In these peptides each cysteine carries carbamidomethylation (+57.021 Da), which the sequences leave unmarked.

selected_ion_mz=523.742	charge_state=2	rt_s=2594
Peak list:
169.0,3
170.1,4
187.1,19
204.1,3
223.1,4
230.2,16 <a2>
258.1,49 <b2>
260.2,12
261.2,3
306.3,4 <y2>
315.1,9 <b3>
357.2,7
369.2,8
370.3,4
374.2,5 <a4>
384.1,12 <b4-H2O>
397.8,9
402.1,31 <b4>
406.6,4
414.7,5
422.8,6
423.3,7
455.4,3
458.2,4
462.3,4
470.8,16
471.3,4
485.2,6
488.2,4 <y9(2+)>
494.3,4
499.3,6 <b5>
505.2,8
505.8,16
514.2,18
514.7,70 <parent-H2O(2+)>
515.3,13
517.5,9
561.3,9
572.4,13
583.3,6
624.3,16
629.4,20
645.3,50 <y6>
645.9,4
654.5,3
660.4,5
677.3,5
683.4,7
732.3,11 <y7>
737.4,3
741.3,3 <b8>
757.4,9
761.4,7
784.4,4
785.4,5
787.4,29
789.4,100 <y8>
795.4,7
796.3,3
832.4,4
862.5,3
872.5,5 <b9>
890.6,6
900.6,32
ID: AWGSPNGAMR (99%)
Theoretical neutral mass: 1045.4763 Da; Bond coverage: 7 of 9; Source protein: EF-hand domain-containing protein (AB1Y20_002671, A0AB34J9Q4); Protein's organism: Prymnesium parvum

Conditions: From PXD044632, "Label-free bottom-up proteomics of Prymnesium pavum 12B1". The biological source of the sample is Prymnesium parvum. The peptides result from digestion with trypsin. The peptide ions were fragmented by CID; the mass spectrometer was Orbitrap Fusion. Low-resolution MS/MS; allow 0.5 m/z on fragment masses.